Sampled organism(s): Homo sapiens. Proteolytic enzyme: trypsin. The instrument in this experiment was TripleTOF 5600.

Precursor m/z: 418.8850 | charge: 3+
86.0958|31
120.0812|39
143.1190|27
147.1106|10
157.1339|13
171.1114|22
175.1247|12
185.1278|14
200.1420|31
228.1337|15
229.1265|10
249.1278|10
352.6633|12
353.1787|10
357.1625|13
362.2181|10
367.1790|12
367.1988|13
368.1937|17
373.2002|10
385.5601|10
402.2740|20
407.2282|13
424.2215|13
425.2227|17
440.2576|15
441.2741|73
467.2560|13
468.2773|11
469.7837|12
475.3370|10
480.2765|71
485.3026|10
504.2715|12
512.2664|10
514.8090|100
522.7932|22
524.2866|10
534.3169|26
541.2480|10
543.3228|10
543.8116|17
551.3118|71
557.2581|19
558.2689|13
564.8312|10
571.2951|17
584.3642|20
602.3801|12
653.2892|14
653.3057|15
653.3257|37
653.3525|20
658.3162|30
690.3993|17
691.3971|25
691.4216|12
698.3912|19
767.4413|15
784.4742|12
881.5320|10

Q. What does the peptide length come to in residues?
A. The peptide is 11 residues long.

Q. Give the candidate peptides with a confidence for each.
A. LSQNNFALGYK
Reliability: firm, 99%

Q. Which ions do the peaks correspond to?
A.
- y5, 551.3118
- y4, 480.2765
- Imm-F, 120.0812
- Imm-L/I, 86.0958
- y6, 698.3912
- b5, 557.2581
- b4-H2O, 425.2227
- y10++, 571.2951
- y3, 367.1988
- y1, 147.1106

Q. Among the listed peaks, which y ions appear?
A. y1, y3, y4, y5, y6 and y10.

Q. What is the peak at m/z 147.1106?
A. The peak at m/z 147.1106 is assigned to y1, which represents the last residue (K), charge 1+.

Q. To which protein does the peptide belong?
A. Non-selective voltage-gated ion channel VDAC3 (VDAC3, Q9Y277), residues 164 to 174.

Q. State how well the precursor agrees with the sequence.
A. The expected m/z is 418.8874, making the error -5.8 ppm.